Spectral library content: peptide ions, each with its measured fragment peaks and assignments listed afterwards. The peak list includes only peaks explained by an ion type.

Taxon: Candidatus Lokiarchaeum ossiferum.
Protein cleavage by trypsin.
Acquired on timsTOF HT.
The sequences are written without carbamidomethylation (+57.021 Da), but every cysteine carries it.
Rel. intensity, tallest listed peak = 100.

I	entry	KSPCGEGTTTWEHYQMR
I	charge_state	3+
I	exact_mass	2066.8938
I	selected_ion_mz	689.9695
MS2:
434.22|9.2 (y3+)
575.76|8.5 (y8++)
597.29|6.3 (y4+)
618.27|100.0 (y15+++)
647.28|16.6 (y16+++)
683.97|26.0 (precursor-H2O+++)
734.33|22.8 (y5+)
736.32|6.2 (b13++)
799.34|9.3 (b8-H2O+)
863.37|13.2 (y6+)
878.35|4.9 (y14++)
878.85|8.3 (y14++ isotope)
926.90|39.1 (y15++)
970.40|19.5 (y16++)
1019.45|8.1 (b10+)
Confidence: 0.99